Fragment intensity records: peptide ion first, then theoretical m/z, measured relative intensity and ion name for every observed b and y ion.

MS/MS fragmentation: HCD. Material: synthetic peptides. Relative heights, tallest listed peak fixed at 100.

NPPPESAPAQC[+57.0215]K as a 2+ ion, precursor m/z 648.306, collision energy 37
147.113 13 y_1
212.103 62 b_2
307.143 36 y_2
435.202 10 y_3
494.232 42 y_9++
542.758 100 y_10++
603.292 77 y_5
674.329 14 y_6
761.361 28 y_7
890.404 13 y_8
987.456 54 y_9
1084.509 33 y_10

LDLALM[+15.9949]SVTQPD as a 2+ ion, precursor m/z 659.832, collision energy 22
134.045 5 y_1
229.118 3 b_2
231.098 100 y_2
359.156 4 y_3
460.204 3 y_4
646.304 4 y_6
673.359 6 b_6
859.459 9 b_8
960.507 3 b_9
1088.566 23 b_10

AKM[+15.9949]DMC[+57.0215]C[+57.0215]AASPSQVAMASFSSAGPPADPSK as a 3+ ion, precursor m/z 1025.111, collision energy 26
147.113 6 y_1
331.198 61 y_3
446.225 22 y_4
614.314 18 y_6
711.367 100 y_7
727.780 16 b_13++
768.389 86 y_8
777.314 43 b_14++
812.833 44 b_15++
839.426 40 y_9
878.353 23 b_16++
913.872 28 b_17++
926.458 42 y_10
966.462 9 y_20++
984.341 16 b_8
1013.490 89 y_11
1055.378 33 b_9
1074.438 12 b_20++
1142.410 55 b_10
1160.558 35 y_12
1247.590 56 y_13
1318.627 33 y_14
1449.668 30 y_15
1520.705 17 y_16
1624.659 9 b_15

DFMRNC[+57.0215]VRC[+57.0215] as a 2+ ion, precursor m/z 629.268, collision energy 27
179.048 9 y_1
263.103 6 b_2
335.150 3 y_2
394.143 1 b_3
432.700 1 y_6++
434.218 2 y_3
498.220 2 y_7++
540.247 19 b_8++
550.244 3 b_4
571.754 100 y_8++
594.249 2 y_4
664.287 1 b_5
708.292 6 y_5
824.318 2 b_6
923.386 4 b_7

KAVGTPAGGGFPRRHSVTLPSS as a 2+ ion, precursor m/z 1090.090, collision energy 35
200.139 11 b_2
290.135 100 y_3
299.208 28 b_3
356.229 18 b_4
403.219 10 y_4
457.277 63 b_5
625.367 11 b_7
739.410 13 b_9
745.410 24 b_15++
777.910 16 y_15++
827.426 19 y_8
861.955 84 y_17++
888.984 31 b_18++
940.990 31 y_19++
945.526 49 b_19++
983.527 40 y_9
990.524 34 y_20++
1026.043 27 y_21++
1037.569 40 b_21++

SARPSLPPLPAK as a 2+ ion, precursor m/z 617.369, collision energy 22
147.113 9 y_1
315.203 77 y_3
355.203 8 b_7++
403.730 5 b_8++
460.272 7 b_9++
508.798 8 b_10++
544.317 3 b_11++
612.346 22 b_6
622.392 18 y_6
709.399 3 b_7
919.536 100 b_9
1087.626 9 b_11